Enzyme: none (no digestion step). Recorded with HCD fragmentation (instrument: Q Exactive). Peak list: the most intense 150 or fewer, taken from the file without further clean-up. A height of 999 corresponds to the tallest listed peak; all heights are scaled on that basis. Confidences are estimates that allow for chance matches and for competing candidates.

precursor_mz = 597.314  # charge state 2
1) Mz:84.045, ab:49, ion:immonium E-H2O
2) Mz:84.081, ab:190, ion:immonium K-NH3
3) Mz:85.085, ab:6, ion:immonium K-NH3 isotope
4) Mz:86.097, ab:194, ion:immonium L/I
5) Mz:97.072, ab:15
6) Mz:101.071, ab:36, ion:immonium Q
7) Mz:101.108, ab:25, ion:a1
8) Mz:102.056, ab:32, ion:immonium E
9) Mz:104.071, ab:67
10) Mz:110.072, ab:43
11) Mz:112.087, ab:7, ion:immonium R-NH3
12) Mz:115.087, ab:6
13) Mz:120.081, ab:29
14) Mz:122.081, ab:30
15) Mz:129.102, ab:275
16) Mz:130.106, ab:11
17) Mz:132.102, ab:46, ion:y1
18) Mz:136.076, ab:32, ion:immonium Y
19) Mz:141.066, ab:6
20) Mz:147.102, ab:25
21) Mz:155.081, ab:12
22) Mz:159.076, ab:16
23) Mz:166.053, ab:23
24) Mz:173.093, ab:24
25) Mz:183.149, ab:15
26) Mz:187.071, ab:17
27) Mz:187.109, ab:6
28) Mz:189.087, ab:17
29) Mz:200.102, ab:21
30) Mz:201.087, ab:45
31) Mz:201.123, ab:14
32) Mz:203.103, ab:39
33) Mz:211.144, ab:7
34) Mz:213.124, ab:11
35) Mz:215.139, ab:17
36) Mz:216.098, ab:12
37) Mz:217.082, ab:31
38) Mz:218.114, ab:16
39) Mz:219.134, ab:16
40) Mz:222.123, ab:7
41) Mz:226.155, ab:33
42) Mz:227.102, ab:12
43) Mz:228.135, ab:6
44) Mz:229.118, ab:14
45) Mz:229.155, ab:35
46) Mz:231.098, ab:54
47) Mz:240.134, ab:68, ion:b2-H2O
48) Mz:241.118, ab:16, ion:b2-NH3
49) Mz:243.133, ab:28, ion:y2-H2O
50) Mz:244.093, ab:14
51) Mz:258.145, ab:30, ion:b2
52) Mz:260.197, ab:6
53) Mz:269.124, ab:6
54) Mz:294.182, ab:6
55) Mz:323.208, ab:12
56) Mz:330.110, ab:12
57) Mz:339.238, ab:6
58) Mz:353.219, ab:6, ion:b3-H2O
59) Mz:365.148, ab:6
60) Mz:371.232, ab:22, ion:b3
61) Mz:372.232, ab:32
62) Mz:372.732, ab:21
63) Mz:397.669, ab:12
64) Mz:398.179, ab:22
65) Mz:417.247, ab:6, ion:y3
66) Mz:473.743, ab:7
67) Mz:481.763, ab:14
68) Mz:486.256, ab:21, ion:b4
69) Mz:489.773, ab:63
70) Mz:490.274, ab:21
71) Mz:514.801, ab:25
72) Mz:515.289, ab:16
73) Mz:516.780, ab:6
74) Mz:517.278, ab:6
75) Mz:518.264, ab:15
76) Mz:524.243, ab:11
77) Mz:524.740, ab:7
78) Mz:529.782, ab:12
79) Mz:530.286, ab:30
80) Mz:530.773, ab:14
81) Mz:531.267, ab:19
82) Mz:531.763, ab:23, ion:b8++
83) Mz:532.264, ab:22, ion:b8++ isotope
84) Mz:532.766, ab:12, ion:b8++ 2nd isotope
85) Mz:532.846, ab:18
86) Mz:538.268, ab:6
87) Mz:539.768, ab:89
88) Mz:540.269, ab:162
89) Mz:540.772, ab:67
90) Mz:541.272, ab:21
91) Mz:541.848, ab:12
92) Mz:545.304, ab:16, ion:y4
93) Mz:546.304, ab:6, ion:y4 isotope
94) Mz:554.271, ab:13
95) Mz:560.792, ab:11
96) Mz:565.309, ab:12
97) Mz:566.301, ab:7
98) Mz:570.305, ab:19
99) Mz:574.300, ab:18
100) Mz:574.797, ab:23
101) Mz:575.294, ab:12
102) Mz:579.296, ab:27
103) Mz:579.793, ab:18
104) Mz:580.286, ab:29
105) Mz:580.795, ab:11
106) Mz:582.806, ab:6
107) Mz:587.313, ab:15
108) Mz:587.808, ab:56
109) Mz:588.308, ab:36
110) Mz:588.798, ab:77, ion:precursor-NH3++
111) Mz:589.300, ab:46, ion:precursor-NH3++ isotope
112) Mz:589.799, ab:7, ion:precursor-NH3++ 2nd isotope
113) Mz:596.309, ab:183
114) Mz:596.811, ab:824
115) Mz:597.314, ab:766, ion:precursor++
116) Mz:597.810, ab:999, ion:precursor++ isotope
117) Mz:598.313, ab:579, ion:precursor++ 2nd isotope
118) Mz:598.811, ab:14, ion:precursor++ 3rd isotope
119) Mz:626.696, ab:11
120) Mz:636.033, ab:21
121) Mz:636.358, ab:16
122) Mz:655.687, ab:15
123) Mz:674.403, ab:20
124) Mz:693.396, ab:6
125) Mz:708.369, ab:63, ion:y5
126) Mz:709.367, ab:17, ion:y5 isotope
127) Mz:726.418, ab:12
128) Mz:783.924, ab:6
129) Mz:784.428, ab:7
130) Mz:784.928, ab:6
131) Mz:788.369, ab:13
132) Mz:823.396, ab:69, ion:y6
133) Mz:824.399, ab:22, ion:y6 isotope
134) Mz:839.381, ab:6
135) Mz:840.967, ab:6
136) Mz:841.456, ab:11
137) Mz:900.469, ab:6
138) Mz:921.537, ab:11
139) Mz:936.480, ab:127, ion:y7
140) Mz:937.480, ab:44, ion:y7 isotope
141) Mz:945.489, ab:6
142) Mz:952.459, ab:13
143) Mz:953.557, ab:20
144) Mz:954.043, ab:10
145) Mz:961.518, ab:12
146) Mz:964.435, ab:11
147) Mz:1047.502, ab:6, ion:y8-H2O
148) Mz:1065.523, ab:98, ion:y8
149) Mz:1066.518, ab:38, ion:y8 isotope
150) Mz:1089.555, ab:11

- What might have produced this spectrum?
  KEIDYQREL
Est. probability: 99%

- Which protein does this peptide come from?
  U3 small nucleolar RNA-associated protein 15 homolog (UTP15, Q8TED0), residues 472 to 480.

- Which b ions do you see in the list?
  b2, b3, b4 and b8.